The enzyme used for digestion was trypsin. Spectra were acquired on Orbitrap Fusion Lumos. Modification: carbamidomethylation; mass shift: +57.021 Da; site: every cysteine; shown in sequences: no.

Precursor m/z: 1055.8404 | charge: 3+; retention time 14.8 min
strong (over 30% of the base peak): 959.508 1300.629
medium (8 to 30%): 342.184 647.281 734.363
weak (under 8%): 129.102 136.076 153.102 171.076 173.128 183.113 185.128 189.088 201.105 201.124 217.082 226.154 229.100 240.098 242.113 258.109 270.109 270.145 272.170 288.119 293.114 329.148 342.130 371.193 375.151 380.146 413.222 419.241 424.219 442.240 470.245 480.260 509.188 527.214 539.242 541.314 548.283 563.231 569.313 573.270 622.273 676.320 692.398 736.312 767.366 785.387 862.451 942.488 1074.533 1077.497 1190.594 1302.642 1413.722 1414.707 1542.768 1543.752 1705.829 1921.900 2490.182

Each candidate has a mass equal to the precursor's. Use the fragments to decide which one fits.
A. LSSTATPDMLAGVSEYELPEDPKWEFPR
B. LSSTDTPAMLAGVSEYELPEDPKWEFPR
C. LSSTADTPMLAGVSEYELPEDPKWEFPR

LSSTADTPMLAGVSEYELPEDPKWEFPR (C). Matched b and y ions by option: 14 for A, 14 for B and 16 for C.

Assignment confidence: very strong
Assignments:
136.076: imm Y
171.076: int(ST-18)
173.128: a2
183.113: b2-18
185.128: int(LA)
189.088: int(ST)
201.105: int(PM-28)
201.124: b2
217.082: int(DT)
226.154: int(PK)
229.100: int(PM)
270.109: int(TAD-18)
270.145: b3-18
272.170: y2
288.119: int(TAD)
293.114: int(EY)
342.130: int(PED)
342.184: int(PML)
371.193: b4-18
375.151: int(STAD)
380.146: int(SEY)
413.222: int(PMLA)
419.241: y3
470.245: int(PMLAG)
480.260: y7^2+
509.188: int(SEYE)
548.283: y4
569.313: int(PMLAGV)
676.320: b7
734.363: y5
862.451: y6
942.488: y7-17
959.508: y7
1074.533: y8
1300.629: y10
1413.722: y11
1542.768: y12
1705.829: y13
1921.900: y15
2490.182: y21